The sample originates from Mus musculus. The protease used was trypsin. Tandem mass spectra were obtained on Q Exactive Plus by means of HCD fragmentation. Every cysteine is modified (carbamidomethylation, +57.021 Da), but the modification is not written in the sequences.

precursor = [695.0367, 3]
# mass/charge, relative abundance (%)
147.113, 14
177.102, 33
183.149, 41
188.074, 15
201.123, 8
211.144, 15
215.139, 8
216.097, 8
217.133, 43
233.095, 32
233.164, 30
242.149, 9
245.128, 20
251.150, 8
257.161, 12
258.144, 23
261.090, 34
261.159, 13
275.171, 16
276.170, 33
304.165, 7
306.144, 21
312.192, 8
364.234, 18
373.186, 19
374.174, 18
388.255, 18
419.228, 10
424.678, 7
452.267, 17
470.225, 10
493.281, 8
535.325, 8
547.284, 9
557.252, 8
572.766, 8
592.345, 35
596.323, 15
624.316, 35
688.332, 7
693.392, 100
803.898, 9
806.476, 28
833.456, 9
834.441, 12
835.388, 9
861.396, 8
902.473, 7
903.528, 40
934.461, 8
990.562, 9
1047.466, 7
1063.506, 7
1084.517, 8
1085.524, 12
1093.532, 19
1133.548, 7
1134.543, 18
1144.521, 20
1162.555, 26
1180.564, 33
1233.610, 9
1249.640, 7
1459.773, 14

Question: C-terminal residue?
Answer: Residue: lysine (K).

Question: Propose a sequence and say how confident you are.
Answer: MELLHPLGSDSPITGFLQK
P(correct): 99%
Next best: none

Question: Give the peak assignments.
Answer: 147.113 y1, 183.149 PL-CO internal, 211.144 PL internal, 215.139 IT internal, 233.095 a2, 233.164 FL-CO internal, 242.149 LQ internal, 251.150 LH internal, 257.161 y2-H2O, 258.144 y2-NH3, 261.090 b2, 261.159 FL internal, 275.171 y2, 306.144 TGF internal, 312.192 PIT internal, 364.234 LLH internal, 374.174 b3, 388.255 y3, 419.228 ITGF internal, 452.267 y8^2, 470.225 PLGSD internal, 535.325 y4, 557.252 PLGSDS internal, 592.345 y5, 596.323 a5, 624.316 b5, 693.392 y6, 806.476 y7, 903.528 y8, 990.562 y9, 1093.532 b10, 1162.555 b11-H2O, 1180.564 b11, 1249.640 y12, 1459.773 y14

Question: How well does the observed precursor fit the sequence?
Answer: Using the theoretical m/z of 695.0346, one obtains an error of +3.0 ppm.

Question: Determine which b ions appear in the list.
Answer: b2, b3, b5, b10 and b11.

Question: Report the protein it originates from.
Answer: Methylmalonyl-CoA epimerase, mitochondrial (Mcee, Q9D1I5), residues 98 to 116.